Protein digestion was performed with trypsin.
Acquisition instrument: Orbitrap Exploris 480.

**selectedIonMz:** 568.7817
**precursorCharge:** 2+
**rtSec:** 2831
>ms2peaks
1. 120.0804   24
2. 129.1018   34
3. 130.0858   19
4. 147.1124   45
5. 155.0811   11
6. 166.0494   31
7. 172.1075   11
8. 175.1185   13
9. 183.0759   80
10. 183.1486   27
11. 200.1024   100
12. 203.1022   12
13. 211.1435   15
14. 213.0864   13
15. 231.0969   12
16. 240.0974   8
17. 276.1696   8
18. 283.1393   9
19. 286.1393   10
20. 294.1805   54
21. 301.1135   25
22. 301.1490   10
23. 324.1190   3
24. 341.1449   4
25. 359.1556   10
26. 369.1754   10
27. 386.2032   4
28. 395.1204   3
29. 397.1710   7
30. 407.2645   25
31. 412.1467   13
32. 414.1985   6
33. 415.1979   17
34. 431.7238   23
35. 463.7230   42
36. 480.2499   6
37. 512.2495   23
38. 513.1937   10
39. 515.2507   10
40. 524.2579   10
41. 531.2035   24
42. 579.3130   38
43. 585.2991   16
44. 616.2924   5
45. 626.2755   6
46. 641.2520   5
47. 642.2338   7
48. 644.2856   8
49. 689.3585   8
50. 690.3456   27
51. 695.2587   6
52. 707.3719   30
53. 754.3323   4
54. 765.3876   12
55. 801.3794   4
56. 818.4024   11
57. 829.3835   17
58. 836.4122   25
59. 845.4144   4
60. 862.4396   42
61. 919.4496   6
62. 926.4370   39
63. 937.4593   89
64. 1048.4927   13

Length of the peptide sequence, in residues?
A total of 10 residues.

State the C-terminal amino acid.
Lysine, symbol K.

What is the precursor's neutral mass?
1135.549 Da, calculated as (m/z − 1.00728) × 2.

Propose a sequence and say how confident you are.
1. AQTEQGDIFK (prob. 99%)

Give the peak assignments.
120.0804 → immonium F
129.1018 → y1-H2O+
130.0858 → y1-NH3+
147.1124 → y1+
172.1075 → a2+
183.0759 → b2-NH3+
200.1024 → b2+
203.1022 → int(TE-CO)
213.0864 → int(TE-H2O)
231.0969 → int(TE)
276.1696 → y2-H2O+
283.1393 → b3-H2O+
286.1393 → int(GDI)
294.1805 → y2+
301.1135 → int(QGD)
301.1490 → b3+
341.1449 → int(QTE-H2O)
359.1556 → int(QTE)
407.2645 → y3+
414.1985 → int(QGDI)
524.2579 → y9-H2O++
579.3130 → y5+
689.3585 → y6-H2O+
690.3456 → y6-NH3+
707.3719 → y6+
818.4024 → y7-H2O+
836.4122 → y7+
919.4496 → y8-H2O+
937.4593 → y8+
1048.4927 → y9-NH3+

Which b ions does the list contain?
b2 and b3.

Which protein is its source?
Splicing factor 3B subunit 3 (SF3B3, Q15393, Homo sapiens), residues 303 to 312; the same sequence is also encoded elsewhere (other genes: 1).